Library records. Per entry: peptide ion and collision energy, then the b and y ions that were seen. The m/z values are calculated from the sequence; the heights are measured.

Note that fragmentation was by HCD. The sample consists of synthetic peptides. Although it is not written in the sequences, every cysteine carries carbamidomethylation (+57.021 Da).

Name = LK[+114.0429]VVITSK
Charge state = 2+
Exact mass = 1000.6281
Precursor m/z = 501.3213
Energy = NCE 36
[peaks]
[147.1128, 25] = y1
[234.1448, 42] = y2
[335.1925, 66] = y3
[356.2292, 13] = b2
[444.7793, 10] = y7^2+
[448.2766, 38] = y4
[455.2976, 16] = b3
[547.3450, 43] = y5
[554.3660, 19] = b4
[646.4134, 100] = y6
[667.4501, 5] = b5
[768.4978, 2] = b6
[888.5513, 23] = y7

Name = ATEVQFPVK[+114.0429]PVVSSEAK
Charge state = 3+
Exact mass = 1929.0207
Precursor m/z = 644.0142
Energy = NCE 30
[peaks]
[147.1128, 5] = y1
[173.0921, 13] = b2
[218.1499, 8] = y2
[302.1347, 12] = b3
[347.1925, 2] = y3
[401.2031, 7] = b4
[408.7267, 10] = y8^2+
[434.2245, 4] = y4
[521.2566, 14] = y5
[529.2617, 5] = b5
[529.7957, 23] = y9^2+
[579.3299, 2] = y10^2+
[620.3250, 21] = y6
[627.8563, 55] = y11^2+
[676.3301, 11] = b6
[701.3904, 26] = y12^2+
[719.3934, 8] = y7
[765.4197, 2] = y13^2+
[773.3828, 3] = b7
[814.9540, 3] = y14^2+
[816.4462, 100] = y8
[872.4512, 3] = b8
[879.4753, 5] = y15^2+
[1058.5841, 9] = y9
[1114.5891, 1] = b9
[1157.6525, 2] = y10
[1254.7052, 18] = y11
[1401.7737, 2] = y12

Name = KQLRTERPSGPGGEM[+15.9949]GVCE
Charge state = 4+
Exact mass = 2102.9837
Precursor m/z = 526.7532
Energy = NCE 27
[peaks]
[148.0604, 31] = y1
[308.0911, 100] = y2
[455.5846, 2] = b13^3+
[498.5988, 14] = b14^3+
[547.6106, 54] = b15^3+
[566.6178, 81] = b16^3+
[599.6406, 13] = b17^3+
[652.9841, 2] = b18^3+
[654.3625, 2] = b12^2+
[682.8733, 3] = b13^2+
[747.3946, 21] = b14^2+
[820.9123, 16] = b15^2+
[849.4230, 67] = b16^2+
[898.9572, 13] = b17^2+

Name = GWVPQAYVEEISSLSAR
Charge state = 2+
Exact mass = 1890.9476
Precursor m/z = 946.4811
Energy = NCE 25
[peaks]
[244.1080, 15] = b2
[333.1881, 2] = y3
[343.1765, 6] = b3
[533.3042, 2] = y5
[620.3362, 4] = y6
[639.3250, 3] = b6
[733.4203, 2] = y7
[775.3965, 100] = y14^2+
[802.3882, 2] = b7
[824.9307, 9] = y15^2+
[862.4629, 2] = y8
[901.4567, 2] = b8
[991.5055, 5] = y9
[1090.5739, 5] = y10
[1253.6372, 5] = y11
[1324.6743, 3] = y12
[1549.7856, 11] = y14

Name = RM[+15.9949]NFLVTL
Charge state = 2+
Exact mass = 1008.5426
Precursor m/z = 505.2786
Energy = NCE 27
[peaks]
[132.1019, 25] = y1
[233.1496, 75] = y2
[283.1312, 13] = b4^2+
[332.2180, 5] = y3
[339.6732, 5] = b5^2+
[389.2074, 4] = b6^2+
[439.7313, 13] = b7^2+
[565.2551, 15] = b4
[678.3392, 47] = b5
[777.4076, 100] = b6
[878.4553, 17] = b7

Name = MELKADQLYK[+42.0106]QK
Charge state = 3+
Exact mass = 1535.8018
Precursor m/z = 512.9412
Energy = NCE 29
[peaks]
[147.1128, 8] = y1
[261.0904, 35] = b2
[275.1714, 15] = y2
[304.6738, 10] = y4^2+
[344.6703, 1] = b6^2+
[361.2158, 5] = y5^2+
[374.1744, 5] = b3
[408.6996, 8] = b7^2+
[445.2769, 51] = y3
[465.2417, 1] = b8^2+
[502.2694, 1] = b4
[573.3065, 4] = b5
[582.3246, 40] = y9^2+
[608.3402, 100] = y4
[638.8666, 90] = y10^2+
[688.3334, 6] = b6
[703.3879, 77] = y11^2+
[721.4243, 28] = y5
[816.3920, 36] = b7
[849.4829, 14] = y6
[929.4761, 11] = b8
[964.5098, 15] = y7
[1035.5470, 31] = y8
[1163.6418, 2] = y9

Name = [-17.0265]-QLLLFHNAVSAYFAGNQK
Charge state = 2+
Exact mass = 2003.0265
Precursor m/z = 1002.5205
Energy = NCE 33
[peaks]
[147.1128, 35] = y1
[275.1714, 35] = y2
[338.2074, 100] = b3
[389.2143, 34] = y3
[446.2358, 100] = y4
[451.2915, 95] = b4
[517.2729, 87] = y5
[553.8033, 6] = b10^2+
[598.3599, 17] = b5
[664.3413, 65] = y6
[703.8442, 43] = y13^2+
[735.4188, 65] = b6
[777.3784, 10] = y14^2+
[827.4046, 39] = y7
[833.9205, 13] = y15^2+
[849.4617, 72] = b7
[898.4418, 25] = y8
[920.4988, 77] = b8
[985.4738, 80] = y9
[1019.5673, 55] = b9
[1084.5422, 35] = y10
[1106.5994, 15] = b10
[1155.5793, 44] = y11
[1177.6365, 30] = b11
[1269.6222, 54] = y12
[1340.6997, 31] = b12
[1406.6812, 38] = y13
[1487.7682, 12] = b13
[1553.7495, 13] = y14
[1558.8053, 10] = b14

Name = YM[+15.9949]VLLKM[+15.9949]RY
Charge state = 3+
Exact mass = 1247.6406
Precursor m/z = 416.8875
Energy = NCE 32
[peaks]
[182.0812, 25] = y1
[307.1600, 24] = y4^2+
[311.1060, 68] = b2
[338.1823, 25] = y2
[363.7020, 36] = y5^2+
[410.1744, 59] = b3
[420.2440, 59] = y6^2+
[469.7782, 52] = y7^2+
[485.2177, 87] = y3
[523.2585, 13] = b4
[543.2960, 51] = y8^2+
[613.3126, 95] = y4
[726.3967, 100] = y5
[839.4808, 67] = y6
[938.5492, 5] = y7

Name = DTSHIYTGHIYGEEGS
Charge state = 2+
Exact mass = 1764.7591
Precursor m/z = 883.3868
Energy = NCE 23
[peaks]
[106.0499, 1] = y1
[292.1139, 12] = y3
[421.1565, 3] = y4
[441.1729, 28] = b4
[478.1780, 15] = y5
[506.7278, 9] = b9^2+
[554.2569, 42] = b5
[563.2698, 11] = b10^2+
[641.2413, 39] = y6
[644.8015, 18] = b11^2+
[673.3122, 10] = b12^2+
[717.3203, 15] = b6
[731.8335, 14] = y13^2+
[737.8335, 57] = b13^2+
[754.3254, 10] = y7
[775.3495, 12] = y14^2+
[802.3548, 100] = b14^2+
[818.3679, 7] = b7
[825.8734, 11] = y15^2+
[830.8655, 54] = b15^2+
[875.3893, 10] = b8
[891.3843, 4] = y8
[948.4058, 11] = y9
[1012.4483, 19] = b9
[1049.4534, 12] = y10
[1125.5323, 38] = b10
[1212.5167, 29] = y11
[1288.5957, 17] = b11
[1325.6008, 9] = y12
[1345.6172, 2] = b12
[1474.6598, 4] = b13

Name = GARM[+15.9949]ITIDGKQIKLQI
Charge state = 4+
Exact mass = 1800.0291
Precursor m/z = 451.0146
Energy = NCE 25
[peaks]
[129.0659, 3] = b2
[132.1019, 14] = y1
[216.6048, 10] = b4^2+
[260.1605, 6] = y2
[273.1469, 8] = b5^2+
[285.1670, 5] = b3
[323.6707, 62] = b6^2+
[373.2445, 4] = y3
[385.9081, 2] = y10^3+
[419.5906, 1] = y11^3+
[432.2024, 19] = b4
[435.7922, 2] = y7^2+
[437.7262, 3] = b8^2+
[457.2853, 2] = y12^3+
[464.3029, 28] = y8^2+
[501.3395, 9] = y4
[514.6326, 2] = b14^3+
[521.8164, 71] = y9^2+
[545.2864, 21] = b5
[557.3188, 5] = b15^3+
[558.3308, 8] = y14^3+
[578.3585, 100] = y10^2+
[594.3137, 3] = b11^2+
[614.4236, 10] = y5
[628.8823, 51] = y11^2+
[646.3341, 20] = b6
[650.8557, 7] = b12^2+
[685.4243, 3] = y12^2+
[714.9032, 1] = b13^2+
[742.4822, 8] = y6
[759.4182, 3] = b7
[771.4453, 3] = b14^2+
[927.5986, 2] = y8
[931.4666, 1] = b9
[1042.6255, 3] = y9

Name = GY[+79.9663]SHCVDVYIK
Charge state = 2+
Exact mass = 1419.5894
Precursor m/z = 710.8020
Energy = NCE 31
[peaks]
[147.1128, 76] = y1
[260.1969, 55] = y2
[301.0584, 16] = b2
[388.0904, 7] = b3
[423.2602, 33] = y3
[450.1413, 14] = b7^2+
[499.6755, 15] = b8^2+
[517.2604, 25] = y8^2+
[522.3286, 35] = y4
[525.1494, 27] = b4
[560.7764, 34] = y9^2+
[581.2072, 10] = b9^2+
[637.3555, 15] = y5
[682.2913, 6] = y10^2+
[685.1800, 20] = b5
[736.4240, 10] = y6
[784.2484, 23] = b6
[896.4546, 41] = y7
[899.2753, 73] = b7
[998.3438, 100] = b8
[1033.5135, 12] = y8
[1120.5455, 7] = y9
[1161.4071, 82] = b9
[1274.4912, 19] = b10

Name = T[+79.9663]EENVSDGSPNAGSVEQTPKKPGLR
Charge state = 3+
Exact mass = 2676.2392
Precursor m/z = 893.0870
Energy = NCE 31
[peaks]
[175.1190, 4] = y1
[442.2773, 19] = y4
[570.3722, 4] = y5
[577.3380, 4] = y10^2+
[626.8723, 3] = y11^2+
[653.2178, 3] = b5
[698.8990, 4] = y13^2+
[734.4175, 6] = y14^2+
[791.4390, 3] = y15^2+
[795.5200, 16] = y7
[839.9654, 62] = y16^2+
[883.4814, 15] = y17^2+
[896.5676, 3] = y8
[911.9921, 35] = y18^2+
[969.5056, 25] = y19^2+
[1013.0216, 100] = y20^2+
[1024.6262, 4] = y9
[1062.5558, 18] = y21^2+
[1119.5773, 28] = y22^2+
[1153.6688, 5] = y10
[1248.6199, 4] = y24^2+
[1396.7906, 3] = y13

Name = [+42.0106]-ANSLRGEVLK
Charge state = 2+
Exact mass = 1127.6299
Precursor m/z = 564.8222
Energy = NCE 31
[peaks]
[147.1128, 64] = y1
[228.0979, 5] = b2
[260.1969, 35] = y2
[315.1299, 5] = b3
[359.2653, 11] = y3
[385.6932, 6] = b7^2+
[435.2274, 2] = b8^2+
[451.2769, 7] = y8^2+
[508.2984, 14] = y9^2+
[545.3293, 7] = y5
[584.3151, 6] = b5
[641.3365, 1] = b6
[701.4304, 4] = y6
[770.3792, 64] = b7
[814.5145, 4] = y7
[869.4476, 100] = b8
[901.5466, 5] = y8
[982.5316, 76] = b9
[1015.5895, 3] = y9